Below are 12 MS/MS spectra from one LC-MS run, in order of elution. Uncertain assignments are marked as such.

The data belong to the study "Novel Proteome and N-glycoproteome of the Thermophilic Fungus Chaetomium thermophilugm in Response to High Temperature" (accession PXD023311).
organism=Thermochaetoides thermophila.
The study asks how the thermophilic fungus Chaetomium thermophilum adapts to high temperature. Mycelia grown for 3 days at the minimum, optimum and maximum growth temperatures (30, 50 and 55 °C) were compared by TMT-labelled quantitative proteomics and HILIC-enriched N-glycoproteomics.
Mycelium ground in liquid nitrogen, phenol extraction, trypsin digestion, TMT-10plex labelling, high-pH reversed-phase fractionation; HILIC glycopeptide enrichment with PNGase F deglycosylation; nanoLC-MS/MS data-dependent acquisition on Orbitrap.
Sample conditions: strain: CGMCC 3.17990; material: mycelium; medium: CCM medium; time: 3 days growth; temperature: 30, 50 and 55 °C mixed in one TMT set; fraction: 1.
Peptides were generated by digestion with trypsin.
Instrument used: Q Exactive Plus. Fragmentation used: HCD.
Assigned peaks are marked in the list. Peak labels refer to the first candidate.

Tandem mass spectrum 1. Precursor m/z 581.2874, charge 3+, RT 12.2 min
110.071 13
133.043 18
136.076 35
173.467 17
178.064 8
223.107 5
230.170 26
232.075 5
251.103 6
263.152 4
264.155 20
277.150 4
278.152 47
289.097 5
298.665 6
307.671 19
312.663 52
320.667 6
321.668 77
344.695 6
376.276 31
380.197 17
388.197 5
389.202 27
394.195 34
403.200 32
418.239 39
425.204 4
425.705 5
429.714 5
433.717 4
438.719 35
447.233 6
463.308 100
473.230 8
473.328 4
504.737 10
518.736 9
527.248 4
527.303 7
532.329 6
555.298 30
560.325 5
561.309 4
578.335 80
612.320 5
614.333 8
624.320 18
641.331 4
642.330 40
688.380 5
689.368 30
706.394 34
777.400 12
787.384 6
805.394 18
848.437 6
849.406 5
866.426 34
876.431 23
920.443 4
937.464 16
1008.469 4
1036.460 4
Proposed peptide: no reliable match
Measured neutral mass: 1740.840 Da

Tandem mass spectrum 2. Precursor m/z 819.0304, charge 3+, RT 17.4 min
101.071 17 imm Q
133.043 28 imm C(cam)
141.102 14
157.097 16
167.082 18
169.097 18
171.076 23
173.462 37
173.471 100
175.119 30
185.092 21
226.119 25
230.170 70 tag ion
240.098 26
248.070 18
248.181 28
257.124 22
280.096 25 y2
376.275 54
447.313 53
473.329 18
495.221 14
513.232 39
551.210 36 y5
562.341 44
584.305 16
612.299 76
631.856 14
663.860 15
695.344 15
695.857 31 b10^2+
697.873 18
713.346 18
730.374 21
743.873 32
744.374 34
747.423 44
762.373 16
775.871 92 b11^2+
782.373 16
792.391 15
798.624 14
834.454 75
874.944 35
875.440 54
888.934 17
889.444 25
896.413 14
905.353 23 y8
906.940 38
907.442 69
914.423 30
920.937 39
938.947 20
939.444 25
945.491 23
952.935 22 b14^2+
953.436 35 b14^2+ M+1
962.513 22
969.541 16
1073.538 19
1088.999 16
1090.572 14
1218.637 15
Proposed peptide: (+229.16)-SM(+15.99)TTM(+15.99)QRPPVC(+57.02)PPC(+57.02)PSSC(+57.02)T, 0.40
Measured neutral mass: 2454.069 Da

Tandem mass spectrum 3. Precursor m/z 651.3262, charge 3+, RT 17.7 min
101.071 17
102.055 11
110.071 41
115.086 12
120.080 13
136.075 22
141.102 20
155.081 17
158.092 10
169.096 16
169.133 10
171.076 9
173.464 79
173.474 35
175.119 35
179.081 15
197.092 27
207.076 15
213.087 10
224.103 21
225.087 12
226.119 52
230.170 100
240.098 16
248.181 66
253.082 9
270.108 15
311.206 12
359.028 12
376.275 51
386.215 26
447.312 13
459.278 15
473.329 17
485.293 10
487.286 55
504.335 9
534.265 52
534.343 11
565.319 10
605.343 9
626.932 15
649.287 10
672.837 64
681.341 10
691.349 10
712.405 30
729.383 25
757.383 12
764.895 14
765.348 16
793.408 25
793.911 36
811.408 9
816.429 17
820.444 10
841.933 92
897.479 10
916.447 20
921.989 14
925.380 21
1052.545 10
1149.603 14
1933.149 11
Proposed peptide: unidentified
Measured neutral mass: 1950.957 Da

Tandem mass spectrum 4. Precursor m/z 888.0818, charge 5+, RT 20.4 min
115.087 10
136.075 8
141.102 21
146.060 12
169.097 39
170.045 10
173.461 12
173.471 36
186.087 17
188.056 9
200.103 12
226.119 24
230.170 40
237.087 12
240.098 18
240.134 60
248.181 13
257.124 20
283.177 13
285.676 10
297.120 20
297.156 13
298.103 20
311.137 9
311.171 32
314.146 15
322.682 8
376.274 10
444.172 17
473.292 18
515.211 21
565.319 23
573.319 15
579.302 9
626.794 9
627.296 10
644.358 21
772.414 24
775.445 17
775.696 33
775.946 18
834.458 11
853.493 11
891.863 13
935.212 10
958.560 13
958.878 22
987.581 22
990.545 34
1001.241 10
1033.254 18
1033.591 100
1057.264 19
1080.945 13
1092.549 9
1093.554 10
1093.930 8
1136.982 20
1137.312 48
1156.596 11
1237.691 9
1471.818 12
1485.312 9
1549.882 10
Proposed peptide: unidentified
Measured neutral mass: 4435.373 Da

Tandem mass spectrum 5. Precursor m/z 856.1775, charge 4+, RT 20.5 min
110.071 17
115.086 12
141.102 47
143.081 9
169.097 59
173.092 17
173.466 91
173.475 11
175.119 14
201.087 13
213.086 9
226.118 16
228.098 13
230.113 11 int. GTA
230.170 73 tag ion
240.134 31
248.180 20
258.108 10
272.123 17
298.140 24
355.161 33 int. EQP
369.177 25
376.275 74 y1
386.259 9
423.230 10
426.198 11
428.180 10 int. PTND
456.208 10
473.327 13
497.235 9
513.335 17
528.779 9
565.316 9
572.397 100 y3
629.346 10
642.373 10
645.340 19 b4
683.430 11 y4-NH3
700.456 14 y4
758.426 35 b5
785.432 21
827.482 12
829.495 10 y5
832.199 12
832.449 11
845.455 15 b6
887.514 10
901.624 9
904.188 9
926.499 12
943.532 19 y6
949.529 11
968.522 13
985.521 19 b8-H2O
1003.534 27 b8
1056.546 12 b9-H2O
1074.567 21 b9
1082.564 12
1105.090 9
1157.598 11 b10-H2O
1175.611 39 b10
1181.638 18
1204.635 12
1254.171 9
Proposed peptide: (+229.16)-AQESISGTATPTNDSASTTAETQNEQPVK(+229.16), 0.90
Precursor mass error: -2.6 ppm
Explained intensity: 42%
Source protein: non-specific serine/threonine protein kinase (CTHT_0035130, G0S6P6)
Measured neutral mass: 3420.681 Da

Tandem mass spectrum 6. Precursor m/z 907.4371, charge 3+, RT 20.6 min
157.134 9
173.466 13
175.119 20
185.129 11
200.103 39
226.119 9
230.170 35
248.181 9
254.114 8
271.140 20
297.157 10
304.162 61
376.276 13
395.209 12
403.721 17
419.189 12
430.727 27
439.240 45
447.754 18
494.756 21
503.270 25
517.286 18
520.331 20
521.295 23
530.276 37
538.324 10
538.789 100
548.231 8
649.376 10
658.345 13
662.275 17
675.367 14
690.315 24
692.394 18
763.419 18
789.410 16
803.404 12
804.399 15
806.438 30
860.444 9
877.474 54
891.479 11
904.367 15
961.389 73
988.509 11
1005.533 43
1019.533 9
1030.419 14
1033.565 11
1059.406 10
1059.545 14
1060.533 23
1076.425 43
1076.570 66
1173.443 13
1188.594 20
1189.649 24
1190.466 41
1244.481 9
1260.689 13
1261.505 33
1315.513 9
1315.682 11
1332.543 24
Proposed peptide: no peptide assigned
Measured neutral mass: 2719.289 Da

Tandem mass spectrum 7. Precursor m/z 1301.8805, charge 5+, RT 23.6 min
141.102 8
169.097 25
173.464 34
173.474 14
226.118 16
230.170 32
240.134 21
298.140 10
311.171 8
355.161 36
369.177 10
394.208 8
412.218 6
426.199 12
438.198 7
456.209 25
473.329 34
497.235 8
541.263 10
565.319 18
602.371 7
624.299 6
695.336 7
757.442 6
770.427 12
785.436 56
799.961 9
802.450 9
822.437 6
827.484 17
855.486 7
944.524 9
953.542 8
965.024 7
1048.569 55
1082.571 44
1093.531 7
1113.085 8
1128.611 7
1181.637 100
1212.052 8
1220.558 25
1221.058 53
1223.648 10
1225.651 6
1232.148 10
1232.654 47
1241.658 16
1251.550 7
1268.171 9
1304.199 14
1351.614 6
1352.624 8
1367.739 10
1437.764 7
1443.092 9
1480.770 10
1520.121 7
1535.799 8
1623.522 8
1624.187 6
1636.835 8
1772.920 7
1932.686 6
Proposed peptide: no reliable match
Measured neutral mass: 6504.366 Da

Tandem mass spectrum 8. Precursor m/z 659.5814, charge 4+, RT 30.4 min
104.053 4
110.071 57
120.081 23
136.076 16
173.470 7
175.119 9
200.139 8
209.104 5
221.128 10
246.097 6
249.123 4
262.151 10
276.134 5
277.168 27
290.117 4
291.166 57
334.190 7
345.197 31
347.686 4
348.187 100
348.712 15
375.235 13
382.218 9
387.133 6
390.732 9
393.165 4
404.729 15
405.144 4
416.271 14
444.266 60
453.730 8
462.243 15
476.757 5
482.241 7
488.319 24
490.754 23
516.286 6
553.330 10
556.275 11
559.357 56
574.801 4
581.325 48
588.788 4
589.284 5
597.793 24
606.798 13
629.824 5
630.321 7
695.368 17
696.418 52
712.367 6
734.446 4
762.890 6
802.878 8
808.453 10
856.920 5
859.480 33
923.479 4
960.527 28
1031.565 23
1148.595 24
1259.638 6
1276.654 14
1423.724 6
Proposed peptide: no reliable match
Measured neutral mass: 2634.296 Da

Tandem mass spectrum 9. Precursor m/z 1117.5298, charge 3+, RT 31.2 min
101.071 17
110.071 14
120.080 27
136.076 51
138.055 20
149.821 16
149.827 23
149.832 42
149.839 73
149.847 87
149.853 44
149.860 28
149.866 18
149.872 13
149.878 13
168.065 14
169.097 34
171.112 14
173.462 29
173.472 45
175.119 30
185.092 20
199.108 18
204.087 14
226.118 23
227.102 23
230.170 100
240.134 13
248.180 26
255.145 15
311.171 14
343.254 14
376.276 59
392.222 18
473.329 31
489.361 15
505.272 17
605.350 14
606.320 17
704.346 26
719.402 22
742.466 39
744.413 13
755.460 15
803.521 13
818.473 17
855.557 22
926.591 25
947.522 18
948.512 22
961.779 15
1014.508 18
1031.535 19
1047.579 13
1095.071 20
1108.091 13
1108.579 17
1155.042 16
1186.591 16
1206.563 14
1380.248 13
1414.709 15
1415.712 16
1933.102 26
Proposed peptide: unassigned
Measured neutral mass: 3349.568 Da

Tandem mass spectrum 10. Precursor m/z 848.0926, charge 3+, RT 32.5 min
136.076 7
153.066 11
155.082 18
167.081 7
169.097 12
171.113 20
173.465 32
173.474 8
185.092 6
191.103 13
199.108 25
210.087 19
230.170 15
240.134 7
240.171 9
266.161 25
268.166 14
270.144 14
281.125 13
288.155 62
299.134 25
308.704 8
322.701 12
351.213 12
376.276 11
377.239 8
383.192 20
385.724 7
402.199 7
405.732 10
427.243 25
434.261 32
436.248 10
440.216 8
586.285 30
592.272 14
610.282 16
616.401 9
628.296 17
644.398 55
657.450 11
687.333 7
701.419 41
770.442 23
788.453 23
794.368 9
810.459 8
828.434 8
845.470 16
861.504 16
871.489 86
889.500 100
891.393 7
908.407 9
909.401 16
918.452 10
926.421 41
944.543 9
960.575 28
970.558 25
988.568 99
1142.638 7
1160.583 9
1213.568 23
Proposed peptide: unknown
Measured neutral mass: 2541.256 Da

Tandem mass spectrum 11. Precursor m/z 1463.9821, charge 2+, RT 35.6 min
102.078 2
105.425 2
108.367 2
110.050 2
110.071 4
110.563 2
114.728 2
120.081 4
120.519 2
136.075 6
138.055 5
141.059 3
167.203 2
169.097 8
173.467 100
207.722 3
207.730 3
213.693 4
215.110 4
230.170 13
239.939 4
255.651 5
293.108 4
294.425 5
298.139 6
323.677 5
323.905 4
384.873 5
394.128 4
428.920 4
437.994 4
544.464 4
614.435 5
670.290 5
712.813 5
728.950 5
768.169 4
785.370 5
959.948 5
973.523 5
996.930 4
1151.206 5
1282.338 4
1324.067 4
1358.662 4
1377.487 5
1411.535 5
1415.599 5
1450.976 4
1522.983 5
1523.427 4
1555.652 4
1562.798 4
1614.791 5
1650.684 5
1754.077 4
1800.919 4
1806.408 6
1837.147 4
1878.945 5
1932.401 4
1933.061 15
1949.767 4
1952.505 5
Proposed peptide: no confident match
Measured neutral mass: 2925.950 Da

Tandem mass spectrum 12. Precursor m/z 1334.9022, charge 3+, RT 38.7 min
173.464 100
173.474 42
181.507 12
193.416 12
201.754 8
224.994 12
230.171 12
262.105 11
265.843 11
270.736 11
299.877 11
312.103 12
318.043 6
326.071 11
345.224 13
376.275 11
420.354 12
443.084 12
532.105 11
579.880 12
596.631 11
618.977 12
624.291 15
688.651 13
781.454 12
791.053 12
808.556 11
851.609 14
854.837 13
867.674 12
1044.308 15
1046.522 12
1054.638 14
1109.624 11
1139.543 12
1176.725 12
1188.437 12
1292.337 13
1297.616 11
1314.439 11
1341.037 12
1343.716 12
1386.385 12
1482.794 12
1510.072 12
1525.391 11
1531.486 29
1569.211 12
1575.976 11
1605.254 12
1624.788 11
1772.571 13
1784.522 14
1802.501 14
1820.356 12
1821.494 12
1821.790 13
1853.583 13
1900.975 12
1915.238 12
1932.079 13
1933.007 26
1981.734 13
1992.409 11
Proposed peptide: no peptide assigned
Measured neutral mass: 4001.685 Da